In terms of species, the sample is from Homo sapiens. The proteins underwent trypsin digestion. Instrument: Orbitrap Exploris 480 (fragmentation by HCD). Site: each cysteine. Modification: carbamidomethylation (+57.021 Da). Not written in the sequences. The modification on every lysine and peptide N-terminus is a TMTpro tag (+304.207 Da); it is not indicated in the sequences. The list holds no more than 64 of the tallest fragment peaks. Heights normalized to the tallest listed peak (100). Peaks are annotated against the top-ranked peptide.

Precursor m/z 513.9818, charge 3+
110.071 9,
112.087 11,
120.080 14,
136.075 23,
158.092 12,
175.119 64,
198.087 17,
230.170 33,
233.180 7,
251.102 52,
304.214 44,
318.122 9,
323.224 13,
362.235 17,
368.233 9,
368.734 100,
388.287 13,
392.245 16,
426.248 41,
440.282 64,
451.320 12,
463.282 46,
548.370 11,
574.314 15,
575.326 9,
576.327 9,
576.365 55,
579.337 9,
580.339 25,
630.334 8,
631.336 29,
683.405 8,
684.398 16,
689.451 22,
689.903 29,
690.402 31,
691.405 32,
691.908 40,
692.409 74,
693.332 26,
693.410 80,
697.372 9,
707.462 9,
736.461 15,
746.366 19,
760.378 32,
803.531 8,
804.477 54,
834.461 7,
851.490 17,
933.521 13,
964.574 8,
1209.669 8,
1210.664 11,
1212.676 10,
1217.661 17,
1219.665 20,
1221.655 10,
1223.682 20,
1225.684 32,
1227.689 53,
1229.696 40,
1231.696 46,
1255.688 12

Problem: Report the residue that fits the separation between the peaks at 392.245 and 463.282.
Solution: Measured gap 71.037 versus residue mass 71.037: a match to alanine (A).

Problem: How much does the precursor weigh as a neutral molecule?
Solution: Neutral mass = 3 × (m/z − 1.00728) = 1538.924 Da.

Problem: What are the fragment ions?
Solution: {"368.734": "y_3 2+", "175.119": "y_1", "576.365": "b_3", "804.477": "b_5", "463.282": "b_2", "304.214": "y_2 2+", "426.248": "y_4 2+", "689.451": "b_4", "851.490": "y_4", "392.245": "b_1", "736.461": "y_3", "933.521": "b_6", "158.092": "y_1-NH3", "112.087": "imm. R-NH3", "548.370": "a_3", "964.574": "y_5", "834.461": "y_4-NH3"}

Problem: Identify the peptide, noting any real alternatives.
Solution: SALLDEKR
Confidence in the match: very strong
Could also be: nothing close

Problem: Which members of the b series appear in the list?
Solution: b1, b2, b3, b4, b5 and b6.

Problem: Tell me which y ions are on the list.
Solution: y1, y2, y3, y4 and y5.